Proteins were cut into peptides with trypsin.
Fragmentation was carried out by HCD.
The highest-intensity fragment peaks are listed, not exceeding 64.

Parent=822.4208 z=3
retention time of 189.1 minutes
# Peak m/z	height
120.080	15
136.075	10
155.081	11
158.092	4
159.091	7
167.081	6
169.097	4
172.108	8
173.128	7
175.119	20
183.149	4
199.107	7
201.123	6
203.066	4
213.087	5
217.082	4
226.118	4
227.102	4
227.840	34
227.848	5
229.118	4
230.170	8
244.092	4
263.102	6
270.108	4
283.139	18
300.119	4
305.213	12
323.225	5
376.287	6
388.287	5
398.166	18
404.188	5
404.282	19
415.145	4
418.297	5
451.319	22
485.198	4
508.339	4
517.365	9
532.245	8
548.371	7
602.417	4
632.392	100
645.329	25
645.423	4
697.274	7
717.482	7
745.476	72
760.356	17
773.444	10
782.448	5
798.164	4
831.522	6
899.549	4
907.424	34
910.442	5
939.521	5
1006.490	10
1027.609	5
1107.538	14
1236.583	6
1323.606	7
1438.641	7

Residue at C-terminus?
Arginine (R).

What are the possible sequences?
(+304.21)-VLDIPGQDSETVFDIQNDR
Certainty: 99%

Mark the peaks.
y1 (175.12), y3 (404.19), y4 (532.25), y5 (645.33), y6 (760.36), y7 (907.42), y8 (1006.49), y9 (1107.54), y10 (1236.58), y11 (1323.61), y12 (1438.64), b1 (404.28), b2 (517.37), b3 (632.39), b4 (745.48), b6 (899.55), b7 (1027.61), y1-NH3 (158.09), a1 (376.29), a4 (717.48), int(PG) (155.08), int(TV-CO) (173.13), int(TV) (201.12), int(DS) (203.07), int(SE) (217.08), int(LD) (229.12), int(QD) (244.09), int(FD) (263.10), int(PGQ) (283.14), int(PGQD) (398.17), int(PGQDS) (485.20), F immonium (120.08), cleaved tag (305.21)

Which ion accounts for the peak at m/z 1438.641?
m/z 1438.641 corresponds to y12, i.e. the last 12 residues (DSETVFDIQNDR), charge 1+.

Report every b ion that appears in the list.
b1, b2, b3, b4, b6 and b7.